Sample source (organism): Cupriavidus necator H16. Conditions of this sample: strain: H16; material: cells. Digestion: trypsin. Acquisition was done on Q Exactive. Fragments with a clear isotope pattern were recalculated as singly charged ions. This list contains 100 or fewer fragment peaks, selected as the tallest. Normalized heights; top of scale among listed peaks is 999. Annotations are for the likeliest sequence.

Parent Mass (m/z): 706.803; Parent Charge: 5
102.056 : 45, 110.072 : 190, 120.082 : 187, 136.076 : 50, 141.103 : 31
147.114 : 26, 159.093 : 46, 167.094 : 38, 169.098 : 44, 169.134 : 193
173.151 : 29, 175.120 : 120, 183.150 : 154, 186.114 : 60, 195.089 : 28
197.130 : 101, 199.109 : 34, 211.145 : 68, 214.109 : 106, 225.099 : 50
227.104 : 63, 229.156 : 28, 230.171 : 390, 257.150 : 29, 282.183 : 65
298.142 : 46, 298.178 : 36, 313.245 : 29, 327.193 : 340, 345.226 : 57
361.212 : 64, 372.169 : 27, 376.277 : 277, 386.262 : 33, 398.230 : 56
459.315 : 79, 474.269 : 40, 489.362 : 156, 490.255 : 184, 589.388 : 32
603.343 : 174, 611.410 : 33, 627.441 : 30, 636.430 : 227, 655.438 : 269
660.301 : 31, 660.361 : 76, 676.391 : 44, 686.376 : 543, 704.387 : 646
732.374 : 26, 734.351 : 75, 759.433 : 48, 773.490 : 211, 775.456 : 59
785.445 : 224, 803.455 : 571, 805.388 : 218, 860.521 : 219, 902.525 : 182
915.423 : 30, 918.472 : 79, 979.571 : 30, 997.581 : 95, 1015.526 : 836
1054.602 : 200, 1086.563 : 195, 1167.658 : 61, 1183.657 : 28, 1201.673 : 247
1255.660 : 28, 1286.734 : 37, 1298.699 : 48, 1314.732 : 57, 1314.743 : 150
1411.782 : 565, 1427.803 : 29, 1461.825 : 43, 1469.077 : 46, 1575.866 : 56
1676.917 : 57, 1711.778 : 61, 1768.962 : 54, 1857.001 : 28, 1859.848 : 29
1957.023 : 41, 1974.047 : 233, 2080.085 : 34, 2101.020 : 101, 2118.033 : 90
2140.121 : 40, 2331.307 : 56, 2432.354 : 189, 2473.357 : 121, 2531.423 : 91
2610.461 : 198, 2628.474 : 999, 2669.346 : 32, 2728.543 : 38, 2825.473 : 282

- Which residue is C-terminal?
  Residue: lysine (K).

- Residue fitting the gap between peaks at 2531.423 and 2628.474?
  The gap amounts to 97.051; the matching residue is proline (P) at residue mass 97.053.

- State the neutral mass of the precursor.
  3528.979 Da, obtained as 5 × (m/z − 1.00728).

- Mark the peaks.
  376.277 -> y(1) +K(+229.16), 489.362 -> y(2) +I, 636.430 -> y(3) +F, 773.490 -> y(4) +H, 860.521 -> y(5) +S, 997.581 -> y(6) +H, 1054.602 -> y(7) +G, 1201.673 -> y(8) +F, 1461.825 -> y(10) +FI, 1575.866 -> y(11) +N, 1676.917 -> y(12) +T, 1974.047 -> y(15) +PEA, 2331.307 -> y(16) +K(+229.16), 2432.354 -> y(17) +T, 2531.423 -> y(18) +V, 2628.474 -> y(19) +P, 361.212 -> b(1) +(+229.16)-M, 490.255 -> b(2) +E, 603.343 -> b(3) +L, 704.387 -> b(4) +T, 803.455 -> b(5) +V, 902.525 -> b(6) +V, 979.571 -> y(6)-H2O, 1183.657 -> y(8)-H2O, 1957.023 -> y(15)-NH3, 2610.461 -> y(19)-H2O, 686.376 -> b(4)-H2O, 785.445 -> b(5)-H2O, 676.391 -> a(4), 775.456 -> a(5), 167.094 -> internal-GH-CO, 169.134 -> internal-VP-CO, 195.089 -> internal-GH, 197.130 -> internal-VP, 199.109 -> internal-PE-CO, 225.099 -> internal-HS, 227.104 -> internal-PE, 298.142 -> internal-PEA, 298.178 -> internal-PVT, 372.169 -> internal-SHF, 459.315 -> internal-TK(+229.16), 655.438 -> internal-PVTK(+229.16), 660.301 -> internal-PEATNF, 102.056 -> immonium E, 110.072 -> immonium H, 120.082 -> immonium F, 230.171 -> tag ion

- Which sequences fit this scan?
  {"(+229.16)-MELTVVPVTK(+229.16)PEATNFIFGHSHFIK(+229.16)": "secure"}

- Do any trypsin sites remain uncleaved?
  Missed sites: 0.

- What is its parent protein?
  Uncharacterized conserved protein (H16_A0398, Q0KEM3), residues 1 to 25.

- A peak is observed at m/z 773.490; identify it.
  m/z 773.490 is assigned as y(4), that is, the last 4 residues (HFIK), charge 1+.